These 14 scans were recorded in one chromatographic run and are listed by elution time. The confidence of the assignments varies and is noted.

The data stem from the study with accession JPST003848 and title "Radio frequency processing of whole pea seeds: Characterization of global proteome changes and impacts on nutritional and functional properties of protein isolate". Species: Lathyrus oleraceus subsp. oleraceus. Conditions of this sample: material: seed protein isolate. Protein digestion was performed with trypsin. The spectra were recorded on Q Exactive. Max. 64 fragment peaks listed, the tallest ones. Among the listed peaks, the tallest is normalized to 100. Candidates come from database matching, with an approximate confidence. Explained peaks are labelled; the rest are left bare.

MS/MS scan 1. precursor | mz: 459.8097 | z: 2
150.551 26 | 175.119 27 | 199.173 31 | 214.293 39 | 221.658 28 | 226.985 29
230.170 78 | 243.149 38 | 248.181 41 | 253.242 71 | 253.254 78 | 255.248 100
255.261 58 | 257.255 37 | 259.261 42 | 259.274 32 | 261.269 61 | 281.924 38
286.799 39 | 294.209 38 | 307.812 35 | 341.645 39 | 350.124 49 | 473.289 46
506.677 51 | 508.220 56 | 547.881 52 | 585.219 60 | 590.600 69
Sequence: unidentified
Precursor neutral mass: 917.605 Da

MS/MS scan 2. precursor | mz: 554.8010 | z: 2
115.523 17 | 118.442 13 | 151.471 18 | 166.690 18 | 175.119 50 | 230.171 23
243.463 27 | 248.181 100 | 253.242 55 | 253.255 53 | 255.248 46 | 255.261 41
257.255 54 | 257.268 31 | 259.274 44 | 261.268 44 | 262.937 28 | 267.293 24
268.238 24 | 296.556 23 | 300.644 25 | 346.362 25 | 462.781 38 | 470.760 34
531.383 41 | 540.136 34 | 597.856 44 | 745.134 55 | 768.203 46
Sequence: unknown
Precursor neutral mass: 1107.587 Da

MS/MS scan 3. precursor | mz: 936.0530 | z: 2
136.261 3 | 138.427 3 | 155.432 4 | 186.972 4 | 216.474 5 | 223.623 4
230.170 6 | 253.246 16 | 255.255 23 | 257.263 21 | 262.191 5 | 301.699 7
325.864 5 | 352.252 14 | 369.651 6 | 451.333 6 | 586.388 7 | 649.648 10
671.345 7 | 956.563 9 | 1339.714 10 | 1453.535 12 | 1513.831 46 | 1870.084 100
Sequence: not identified
Precursor neutral mass: 1870.091 Da

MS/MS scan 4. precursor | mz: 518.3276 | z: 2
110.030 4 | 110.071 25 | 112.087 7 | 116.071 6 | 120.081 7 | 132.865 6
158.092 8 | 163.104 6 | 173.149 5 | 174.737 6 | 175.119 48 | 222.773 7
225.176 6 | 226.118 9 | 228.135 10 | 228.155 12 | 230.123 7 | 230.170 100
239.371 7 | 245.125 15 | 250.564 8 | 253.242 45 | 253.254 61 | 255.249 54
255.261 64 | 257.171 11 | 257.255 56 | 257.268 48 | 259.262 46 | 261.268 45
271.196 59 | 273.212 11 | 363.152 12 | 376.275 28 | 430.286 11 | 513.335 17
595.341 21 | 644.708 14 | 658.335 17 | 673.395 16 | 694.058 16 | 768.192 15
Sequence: unassigned
Precursor neutral mass: 1034.641 Da

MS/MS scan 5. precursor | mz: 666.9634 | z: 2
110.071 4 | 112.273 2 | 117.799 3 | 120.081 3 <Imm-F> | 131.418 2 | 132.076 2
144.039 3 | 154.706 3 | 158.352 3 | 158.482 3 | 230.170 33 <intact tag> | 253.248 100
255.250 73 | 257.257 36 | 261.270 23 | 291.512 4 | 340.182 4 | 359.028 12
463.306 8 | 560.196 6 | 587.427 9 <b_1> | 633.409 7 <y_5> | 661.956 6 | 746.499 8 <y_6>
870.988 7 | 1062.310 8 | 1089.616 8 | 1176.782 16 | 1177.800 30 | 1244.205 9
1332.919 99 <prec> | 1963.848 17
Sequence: [TMT6plex]-K[TMT6plex]IRIVVF - less likely, 25%; alternatively other - more likely than not, 75%
Precursor neutral mass: 1331.912 Da

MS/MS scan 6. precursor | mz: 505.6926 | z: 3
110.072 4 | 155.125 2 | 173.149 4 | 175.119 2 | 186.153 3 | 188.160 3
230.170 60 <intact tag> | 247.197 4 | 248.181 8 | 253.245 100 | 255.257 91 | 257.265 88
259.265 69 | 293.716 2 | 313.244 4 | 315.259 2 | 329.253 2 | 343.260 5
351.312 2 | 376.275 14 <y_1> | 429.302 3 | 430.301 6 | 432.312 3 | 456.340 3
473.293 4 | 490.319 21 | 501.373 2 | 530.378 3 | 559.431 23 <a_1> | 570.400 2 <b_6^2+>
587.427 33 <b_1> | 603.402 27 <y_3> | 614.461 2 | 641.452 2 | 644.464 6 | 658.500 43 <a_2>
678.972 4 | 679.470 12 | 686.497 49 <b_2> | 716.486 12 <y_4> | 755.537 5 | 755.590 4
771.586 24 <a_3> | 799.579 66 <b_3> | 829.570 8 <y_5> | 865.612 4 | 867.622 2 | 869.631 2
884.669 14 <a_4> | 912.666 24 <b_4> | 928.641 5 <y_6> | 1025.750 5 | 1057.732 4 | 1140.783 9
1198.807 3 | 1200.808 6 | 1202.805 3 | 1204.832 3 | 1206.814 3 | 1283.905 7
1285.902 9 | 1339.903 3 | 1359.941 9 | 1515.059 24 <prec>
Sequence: [TMT6plex]-K[TMT6plex]VILNLK[TMT6plex] - less likely, 15%; alternatively [TMT6plex]-K[TMT6plex]VINLLK[TMT6plex] - less likely, 10%; alternatively [TMT6plex]-K[TMT6plex]VLNIIK[TMT6plex] - less likely, 10%; alternatively [TMT6plex]-K[TMT6plex]VLNLLK[TMT6plex] - less likely, 10%; alternatively other - about even, 55%
Precursor neutral mass: 1514.056 Da

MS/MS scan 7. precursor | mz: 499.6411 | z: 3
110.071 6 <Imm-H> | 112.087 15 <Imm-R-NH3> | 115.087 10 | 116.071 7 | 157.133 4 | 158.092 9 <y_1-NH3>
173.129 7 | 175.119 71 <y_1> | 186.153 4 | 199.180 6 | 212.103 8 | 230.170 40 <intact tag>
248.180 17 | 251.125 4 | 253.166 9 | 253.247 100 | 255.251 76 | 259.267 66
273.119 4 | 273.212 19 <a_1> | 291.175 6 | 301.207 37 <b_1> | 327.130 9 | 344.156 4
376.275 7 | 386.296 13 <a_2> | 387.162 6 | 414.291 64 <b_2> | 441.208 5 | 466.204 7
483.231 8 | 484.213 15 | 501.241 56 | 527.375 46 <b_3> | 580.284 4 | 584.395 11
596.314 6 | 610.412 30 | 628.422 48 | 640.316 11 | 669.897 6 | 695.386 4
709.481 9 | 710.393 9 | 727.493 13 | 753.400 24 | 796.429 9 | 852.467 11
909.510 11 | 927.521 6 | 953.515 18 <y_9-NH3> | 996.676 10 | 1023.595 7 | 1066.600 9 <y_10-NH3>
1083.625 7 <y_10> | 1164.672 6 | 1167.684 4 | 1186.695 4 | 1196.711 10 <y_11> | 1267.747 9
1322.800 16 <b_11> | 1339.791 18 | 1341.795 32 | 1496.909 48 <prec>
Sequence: [TMT6plex]-ALLVGAGHRFAR - less likely, 35%; alternatively other - more likely than not, 65%
Precursor neutral mass: 1495.901 Da

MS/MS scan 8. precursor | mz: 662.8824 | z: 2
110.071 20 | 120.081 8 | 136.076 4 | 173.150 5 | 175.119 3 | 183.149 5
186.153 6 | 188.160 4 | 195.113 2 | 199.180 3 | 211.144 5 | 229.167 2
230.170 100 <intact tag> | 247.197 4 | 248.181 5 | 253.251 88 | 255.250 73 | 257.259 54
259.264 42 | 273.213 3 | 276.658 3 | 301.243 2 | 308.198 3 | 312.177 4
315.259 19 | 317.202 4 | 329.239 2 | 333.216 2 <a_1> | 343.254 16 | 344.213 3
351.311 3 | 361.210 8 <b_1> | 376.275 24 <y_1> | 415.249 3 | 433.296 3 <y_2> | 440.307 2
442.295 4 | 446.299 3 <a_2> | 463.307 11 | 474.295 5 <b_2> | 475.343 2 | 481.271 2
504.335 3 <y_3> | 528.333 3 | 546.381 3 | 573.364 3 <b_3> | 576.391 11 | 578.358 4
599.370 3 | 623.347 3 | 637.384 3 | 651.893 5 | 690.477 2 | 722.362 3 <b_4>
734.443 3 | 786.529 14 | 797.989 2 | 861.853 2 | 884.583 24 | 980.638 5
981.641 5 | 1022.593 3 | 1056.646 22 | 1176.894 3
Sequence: [+229.1629]-MIVC[+45.9877]VAGK[+229.1629] - highly likely, 85%; alternatively other - less likely, 15%
Precursor neutral mass: 1323.750 Da

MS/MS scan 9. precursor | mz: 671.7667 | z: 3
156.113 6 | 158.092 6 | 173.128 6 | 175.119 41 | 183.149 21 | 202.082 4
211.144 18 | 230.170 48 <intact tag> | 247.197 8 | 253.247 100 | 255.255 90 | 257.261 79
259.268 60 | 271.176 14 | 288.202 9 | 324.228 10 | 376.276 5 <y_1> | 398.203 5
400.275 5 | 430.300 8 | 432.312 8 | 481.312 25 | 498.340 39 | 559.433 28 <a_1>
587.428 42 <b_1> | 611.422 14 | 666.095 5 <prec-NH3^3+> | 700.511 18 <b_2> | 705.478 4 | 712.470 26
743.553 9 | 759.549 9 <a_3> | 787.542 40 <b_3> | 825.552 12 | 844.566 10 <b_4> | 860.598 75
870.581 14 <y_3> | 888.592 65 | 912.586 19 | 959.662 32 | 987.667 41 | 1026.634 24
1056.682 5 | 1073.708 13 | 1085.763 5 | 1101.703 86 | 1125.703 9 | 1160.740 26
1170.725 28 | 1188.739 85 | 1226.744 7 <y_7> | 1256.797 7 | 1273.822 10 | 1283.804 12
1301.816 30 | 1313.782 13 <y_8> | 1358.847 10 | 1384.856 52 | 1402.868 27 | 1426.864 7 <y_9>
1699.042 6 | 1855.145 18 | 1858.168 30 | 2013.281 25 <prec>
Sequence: [TMT6plex]-K[TMT6plex]LSGNGQHK[TMT6plex]K[TMT6plex] - more likely than not, 65%; alternatively other - less likely, 35%
Precursor neutral mass: 2012.278 Da

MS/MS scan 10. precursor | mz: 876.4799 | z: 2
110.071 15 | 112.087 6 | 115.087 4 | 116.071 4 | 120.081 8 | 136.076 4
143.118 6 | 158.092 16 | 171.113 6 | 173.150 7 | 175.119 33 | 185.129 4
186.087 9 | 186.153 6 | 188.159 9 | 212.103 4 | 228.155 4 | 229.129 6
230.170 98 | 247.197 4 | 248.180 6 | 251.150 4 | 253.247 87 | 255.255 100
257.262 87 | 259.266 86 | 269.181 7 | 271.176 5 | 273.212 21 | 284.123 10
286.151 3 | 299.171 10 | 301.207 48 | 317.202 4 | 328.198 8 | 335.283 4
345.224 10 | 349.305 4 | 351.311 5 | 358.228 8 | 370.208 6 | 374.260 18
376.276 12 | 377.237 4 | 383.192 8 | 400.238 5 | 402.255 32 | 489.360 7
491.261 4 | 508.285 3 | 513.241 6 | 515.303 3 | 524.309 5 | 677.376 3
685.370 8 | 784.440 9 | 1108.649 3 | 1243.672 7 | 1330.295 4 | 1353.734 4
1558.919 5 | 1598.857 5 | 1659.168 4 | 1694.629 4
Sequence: unknown
Precursor neutral mass: 1750.945 Da

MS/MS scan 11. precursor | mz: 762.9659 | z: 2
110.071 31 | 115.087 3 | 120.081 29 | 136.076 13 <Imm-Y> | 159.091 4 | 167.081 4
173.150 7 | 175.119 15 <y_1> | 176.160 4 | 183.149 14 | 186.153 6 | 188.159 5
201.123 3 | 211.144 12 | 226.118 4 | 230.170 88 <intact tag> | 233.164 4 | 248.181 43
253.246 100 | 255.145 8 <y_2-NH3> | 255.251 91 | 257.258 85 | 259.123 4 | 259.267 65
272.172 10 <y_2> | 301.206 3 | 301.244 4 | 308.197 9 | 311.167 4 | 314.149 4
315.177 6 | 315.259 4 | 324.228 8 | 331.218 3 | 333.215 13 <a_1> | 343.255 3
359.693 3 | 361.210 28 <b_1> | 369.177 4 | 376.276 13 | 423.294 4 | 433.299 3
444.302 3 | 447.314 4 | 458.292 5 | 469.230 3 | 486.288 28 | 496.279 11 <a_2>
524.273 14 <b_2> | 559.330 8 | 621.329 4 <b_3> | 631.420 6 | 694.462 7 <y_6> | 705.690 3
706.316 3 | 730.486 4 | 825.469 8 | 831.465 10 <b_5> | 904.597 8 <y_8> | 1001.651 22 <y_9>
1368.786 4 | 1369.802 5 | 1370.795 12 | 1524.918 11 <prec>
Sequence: [TMT6plex]-MYPPIPLLVPR - more likely than not, 75%; alternatively other - less likely, 25%
Precursor neutral mass: 1523.917 Da

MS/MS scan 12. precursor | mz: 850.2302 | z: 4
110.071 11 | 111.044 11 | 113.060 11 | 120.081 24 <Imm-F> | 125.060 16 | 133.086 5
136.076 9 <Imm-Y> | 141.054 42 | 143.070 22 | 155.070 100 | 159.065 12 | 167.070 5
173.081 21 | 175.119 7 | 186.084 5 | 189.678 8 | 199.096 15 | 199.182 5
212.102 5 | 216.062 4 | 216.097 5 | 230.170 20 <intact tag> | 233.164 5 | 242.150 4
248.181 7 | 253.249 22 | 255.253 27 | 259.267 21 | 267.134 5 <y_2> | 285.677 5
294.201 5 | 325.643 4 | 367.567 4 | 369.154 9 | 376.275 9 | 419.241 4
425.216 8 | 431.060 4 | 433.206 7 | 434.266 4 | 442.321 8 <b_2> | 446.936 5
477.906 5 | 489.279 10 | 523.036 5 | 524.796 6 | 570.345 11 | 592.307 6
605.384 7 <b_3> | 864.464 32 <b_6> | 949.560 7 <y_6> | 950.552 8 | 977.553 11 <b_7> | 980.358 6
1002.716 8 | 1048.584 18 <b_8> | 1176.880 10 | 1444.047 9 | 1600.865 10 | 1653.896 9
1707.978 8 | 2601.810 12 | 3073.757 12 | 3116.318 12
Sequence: [TMT6plex]-VIYGSDLALFLQTLSQIIEDPK[TMT6plex]DLTF - highly likely, 90%
Precursor error: +2.3 ppm | Bonds covered: 7 of 25 | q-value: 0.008 | Precursor neutral mass: 3396.892 Da

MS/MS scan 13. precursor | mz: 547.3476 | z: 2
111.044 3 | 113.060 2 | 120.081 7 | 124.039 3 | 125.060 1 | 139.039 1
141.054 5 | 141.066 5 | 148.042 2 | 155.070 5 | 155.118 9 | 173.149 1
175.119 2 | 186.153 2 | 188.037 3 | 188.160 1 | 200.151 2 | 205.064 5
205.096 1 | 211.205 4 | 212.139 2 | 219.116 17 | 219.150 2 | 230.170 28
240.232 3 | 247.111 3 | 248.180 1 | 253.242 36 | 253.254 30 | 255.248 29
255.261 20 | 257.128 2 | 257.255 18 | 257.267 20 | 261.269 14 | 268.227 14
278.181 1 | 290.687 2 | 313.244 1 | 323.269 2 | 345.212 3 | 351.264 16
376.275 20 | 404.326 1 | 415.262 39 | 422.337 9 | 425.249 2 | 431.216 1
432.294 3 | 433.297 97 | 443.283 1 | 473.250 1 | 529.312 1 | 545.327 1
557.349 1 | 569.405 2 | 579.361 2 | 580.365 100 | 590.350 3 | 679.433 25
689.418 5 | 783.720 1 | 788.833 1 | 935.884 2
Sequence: unknown
Precursor neutral mass: 1092.681 Da

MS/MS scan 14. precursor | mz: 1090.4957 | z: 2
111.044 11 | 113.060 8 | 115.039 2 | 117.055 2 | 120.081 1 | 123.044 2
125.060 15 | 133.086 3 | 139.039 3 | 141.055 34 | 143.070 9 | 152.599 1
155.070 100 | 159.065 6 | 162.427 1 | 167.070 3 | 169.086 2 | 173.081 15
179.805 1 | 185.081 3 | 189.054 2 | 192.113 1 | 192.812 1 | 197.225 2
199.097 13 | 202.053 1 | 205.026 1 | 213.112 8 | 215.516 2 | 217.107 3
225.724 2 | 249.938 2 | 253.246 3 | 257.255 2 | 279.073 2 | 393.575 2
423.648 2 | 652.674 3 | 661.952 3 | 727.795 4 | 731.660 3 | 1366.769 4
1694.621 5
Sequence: none found
Precursor neutral mass: 2178.977 Da